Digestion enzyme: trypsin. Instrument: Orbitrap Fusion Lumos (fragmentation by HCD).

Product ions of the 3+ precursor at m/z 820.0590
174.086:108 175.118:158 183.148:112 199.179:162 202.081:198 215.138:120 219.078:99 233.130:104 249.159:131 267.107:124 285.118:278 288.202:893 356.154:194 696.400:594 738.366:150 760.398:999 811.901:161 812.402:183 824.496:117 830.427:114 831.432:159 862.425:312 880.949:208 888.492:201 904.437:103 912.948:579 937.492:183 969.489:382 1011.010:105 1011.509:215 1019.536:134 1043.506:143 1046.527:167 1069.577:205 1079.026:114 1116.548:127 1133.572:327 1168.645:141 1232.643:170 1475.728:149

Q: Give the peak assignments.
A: {"175.12": "y1+ +R", "288.20": "y2+ +L", "760.40": "y6+", "888.49": "y7+ +K", "1019.54": "y8+ +M", "1133.57": "y9+ +N", "1232.64": "y10+ +V", "1475.73": "y12+ +NE", "738.37": "y12++", "811.90": "y13++ +F", "862.43": "y14++ +T", "912.95": "y15++ +T", "969.49": "y16++ +L", "202.08": "b2+ +NS", "696.40": "y6-CH4SO+", "824.50": "y7-CH4SO+", "1069.58": "y9-CH4SO+", "1116.55": "y9-NH3+", "1168.65": "y10-CH4SO+", "830.43": "y14-CH4SO++", "880.95": "y15-CH4SO++", "904.44": "y15-NH3++", "937.49": "y16-CH4SO++", "285.12": "b3-H2O+", "356.15": "b4-H2O+", "174.09": "a2+", "215.14": "internal LT", "219.08": "internal AM[+15.9949]", "812.40": "y13++ M+1"}

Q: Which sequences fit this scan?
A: NSTAM[+15.9949]LTTFNEVNMKPIM[+15.9949]DLR
Confidence in the match: very high

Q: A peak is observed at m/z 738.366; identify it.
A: mz=738.366; ion=y12++; description=the last 12 residues (NEVNMKPIMDLR), charge 2+

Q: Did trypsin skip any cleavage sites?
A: Count: 0.